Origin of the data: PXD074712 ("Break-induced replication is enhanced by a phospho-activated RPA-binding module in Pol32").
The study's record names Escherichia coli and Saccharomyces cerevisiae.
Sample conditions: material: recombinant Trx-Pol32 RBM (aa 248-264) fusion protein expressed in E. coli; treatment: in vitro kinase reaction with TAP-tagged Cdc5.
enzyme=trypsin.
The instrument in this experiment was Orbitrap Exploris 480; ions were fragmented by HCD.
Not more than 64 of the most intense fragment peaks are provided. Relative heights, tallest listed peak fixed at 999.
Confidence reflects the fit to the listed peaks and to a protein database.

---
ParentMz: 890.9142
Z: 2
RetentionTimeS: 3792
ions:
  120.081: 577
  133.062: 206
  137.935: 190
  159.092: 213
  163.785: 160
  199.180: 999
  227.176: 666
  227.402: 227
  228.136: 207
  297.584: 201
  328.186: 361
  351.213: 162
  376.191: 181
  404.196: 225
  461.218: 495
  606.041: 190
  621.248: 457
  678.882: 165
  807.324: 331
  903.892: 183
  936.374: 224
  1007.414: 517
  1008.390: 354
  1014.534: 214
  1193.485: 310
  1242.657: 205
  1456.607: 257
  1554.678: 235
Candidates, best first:
  ILVDFWAEWC[+57.0215]GPC[+57.0215]K	confident, 99%
Mods: carbamidomethylation on C10 and carbamidomethylation on C13
Formula: C83H117N19O21S2
Calculated monoisotopic mass: 1779.8113 Da
Matched intensity: 62%
Protein match: Thioredoxin 1 (trxA, P0AA27)
Protein positions: 24-37
Taxon: Escherichia coli
Measured neutral mass: 1779.814 Da
Specificity: one end was not made by the enzyme
Order not fixed by the main ion series: V3-F5, P12-K14
Annotation: 404.196 = y3 | 461.218 = y4 | 621.248 = y5 | 807.324 = y6 | 936.374 = y7 | 1007.414 = y8 | 1193.485 = y9 | 227.176 = b2 | 199.180 = a2 | 328.186 = internal LVD | 120.081 = F immonium | 159.092 = W immonium